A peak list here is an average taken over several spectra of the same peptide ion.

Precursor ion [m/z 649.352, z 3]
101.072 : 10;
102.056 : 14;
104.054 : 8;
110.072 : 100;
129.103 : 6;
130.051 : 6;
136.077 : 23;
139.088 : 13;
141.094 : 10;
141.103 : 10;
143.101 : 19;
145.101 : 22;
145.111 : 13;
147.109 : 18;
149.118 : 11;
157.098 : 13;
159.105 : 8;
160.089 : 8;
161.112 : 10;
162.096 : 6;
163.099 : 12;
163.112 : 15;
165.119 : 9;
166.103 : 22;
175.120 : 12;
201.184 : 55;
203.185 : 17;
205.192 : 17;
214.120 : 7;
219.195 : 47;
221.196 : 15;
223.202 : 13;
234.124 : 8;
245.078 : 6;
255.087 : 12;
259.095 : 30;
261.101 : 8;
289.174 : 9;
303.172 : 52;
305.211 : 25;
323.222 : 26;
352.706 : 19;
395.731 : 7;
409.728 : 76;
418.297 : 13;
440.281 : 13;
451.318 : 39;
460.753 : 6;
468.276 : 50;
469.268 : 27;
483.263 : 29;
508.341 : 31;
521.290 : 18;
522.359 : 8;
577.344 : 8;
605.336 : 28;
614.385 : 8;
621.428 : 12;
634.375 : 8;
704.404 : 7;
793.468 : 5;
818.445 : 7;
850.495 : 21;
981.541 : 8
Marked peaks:
- y1 +K[iTRAQ8plex], 451.318
- y2 +G, 508.341
- y3 +L, 621.428
- y5 +GD, 793.468
- y6 +G, 850.495
- y7 +M, 981.541
- b1 +[iTRAQ8plex]-Y, 468.276
- b2 +H, 605.336
- b2(2+), 303.172
- b3 +V, 704.404
- b3(2+), 352.706
- b4 +N, 818.445
- b4(2+), 409.728
- b5(2+) +F, 483.263
- a1, 440.281
- a2, 577.344
- internal VN, 214.120
- immonium M, 104.054
- immonium H, 110.072
- immonium Y, 136.077
- tag ion, 305.211
Hits:
  [iTRAQ8plex]-YHVNFMGGDLGK[iTRAQ8plex] (almost certain)
PTMs: an iTRAQ 8-plex tag on the N-terminus and an iTRAQ 8-plex tag on K12 | Chemical formula: C74[13C]14H136N22[15N]2O23S | Share of listed intensity explained: 47% | From protein: Thiol:disulfide interchange protein DsbA (dsbA, P0AEG4) | Protein's organism: Escherichia coli | Residues whose order the peaks leave open: G8-D9

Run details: In terms of species, the sample is from Escherichia coli. Fragmentation technique: HCD.